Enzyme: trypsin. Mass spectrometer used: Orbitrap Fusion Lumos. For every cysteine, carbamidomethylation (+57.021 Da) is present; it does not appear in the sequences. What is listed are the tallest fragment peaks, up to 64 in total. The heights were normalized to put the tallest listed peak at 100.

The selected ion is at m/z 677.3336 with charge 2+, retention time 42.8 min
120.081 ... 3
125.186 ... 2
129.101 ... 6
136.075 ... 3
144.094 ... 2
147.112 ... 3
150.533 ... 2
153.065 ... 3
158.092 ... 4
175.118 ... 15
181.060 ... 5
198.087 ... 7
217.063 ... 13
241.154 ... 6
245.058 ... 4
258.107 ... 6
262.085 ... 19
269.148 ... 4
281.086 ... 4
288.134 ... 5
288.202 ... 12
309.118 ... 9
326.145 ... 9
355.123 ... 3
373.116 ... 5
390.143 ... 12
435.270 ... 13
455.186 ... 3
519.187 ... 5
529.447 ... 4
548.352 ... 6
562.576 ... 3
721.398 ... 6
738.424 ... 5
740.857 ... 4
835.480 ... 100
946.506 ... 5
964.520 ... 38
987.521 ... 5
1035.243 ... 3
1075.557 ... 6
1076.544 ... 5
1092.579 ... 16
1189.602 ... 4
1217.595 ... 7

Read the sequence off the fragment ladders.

The 2+ precursor ion, m/z 677.3336, has neutral mass 1352.653 Da.

y series read C-terminus first; origin at water plus a proton (19.018):
y1 175.118: +156.100 = R
y2 288.202: +113.084 = L/I
y3 435.270: +147.068 = F
y4 548.352: +113.082 = L/I
y5 738.424: +190.072 = W(+3.99)
y6 835.480: +97.056 = P
y7 964.520: +129.040 = E
y8 1092.579: +128.059 = Q
From the end of the y ladder to the whole peptide (MH+): 261.08 = possibly C(+57.02) + T, or M(+15.99) + N (order not shown)

From the N-terminus, the b series, with one proton (1.007) as its origin:
b2 262.085: +261.078 = possibly C(+57.02) + T, or M(+15.99) + N (order not shown)
b3 390.143: +128.058 = Q
b4 519.187: +129.044 = E

So far the sequence reads <gap 261.078>QEPW(+3.99)LFLR, with masses in place of the unread parts. L is written for L/I.

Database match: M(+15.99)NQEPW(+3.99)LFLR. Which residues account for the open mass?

261.078 = M(+15.99)N (calculated 261.078)
Whole peptide: calculated 1352.655 Da, measured 1352.653.

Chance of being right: 90%
Annotated peaks: {"y1 +R": 175.118, "y2 +L": 288.202, "y3 +F": 435.270, "y4 +L": 548.352, "y5 +W(+3.99)": 738.424, "y6 +P": 835.480, "y7 +E": 964.520, "y8 +Q": 1092.579, "b2 +M(+15.99)N": 262.085, "b3 +Q": 390.143, "b4 +E": 519.187, "y1-17": 158.092, "y5-17": 721.398, "y7-18": 946.506, "y8-17": 1075.557, "y9-17": 1189.602, "b2-64": 198.087, "b2-17": 245.058, "b3-64": 326.145, "b3-17": 373.116, "b4-64": 455.186, "int QE": 258.107, "int PW(+3.99)": 288.134, "imm(F)": 120.081}